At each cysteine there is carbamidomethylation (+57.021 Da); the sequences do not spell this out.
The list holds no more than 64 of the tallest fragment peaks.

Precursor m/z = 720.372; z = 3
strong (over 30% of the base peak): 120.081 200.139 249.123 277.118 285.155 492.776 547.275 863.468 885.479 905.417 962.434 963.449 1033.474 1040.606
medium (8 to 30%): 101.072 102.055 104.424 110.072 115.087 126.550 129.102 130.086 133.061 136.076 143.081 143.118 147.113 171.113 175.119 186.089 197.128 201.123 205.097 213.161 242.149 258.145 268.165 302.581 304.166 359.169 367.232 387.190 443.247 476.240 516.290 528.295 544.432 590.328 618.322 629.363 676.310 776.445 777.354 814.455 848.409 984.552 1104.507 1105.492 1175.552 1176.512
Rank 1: FGVTAAAPVAVAAAGGATEAAEEK
Reliability: 99%
PTMs: none; Theoretical neutral mass: 2158.0906 Da; Intensity explained: 57%; Bonds covered: 16 of 23; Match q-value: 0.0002; Observed mass: 2158.094 Da
Marked peaks:
- 102.055: E immonium
- 115.087: int(AA-CO)
- 120.081: F immonium
- 129.102: y(1)-H2O
- 130.086: y(1)-NH3
- 143.081: int(AA)
- 143.118: int(VA-CO)
- 147.113: y(1)
- 171.113: int(VA)
- 197.128: int(PV)
- 201.123: int(VT)
- 205.097: b(2)
- 242.149: int(AVA)
- 258.145: y(2)-H2O
- 268.165: int(APV)
- 304.166: b(3)
- 367.232: int(PVAV)
- 387.190: y(3)-H2O
- 476.240: y(4)
- 547.275: y(5)
- 590.328: a(7)
- 618.322: b(7)
- 676.310: y(6)
- 777.354: y(7)
- 814.455: b(9)
- 848.409: y(8)
- 885.479: b(10)
- 905.417: y(9)
- 962.434: y(10)
- 984.552: b(11)
- 1033.474: y(11)
- 1104.507: y(12)
- 1175.552: y(13)

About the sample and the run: Protease used: trypsin. Which instrument and fragmentation? Q Exactive HF and HCD.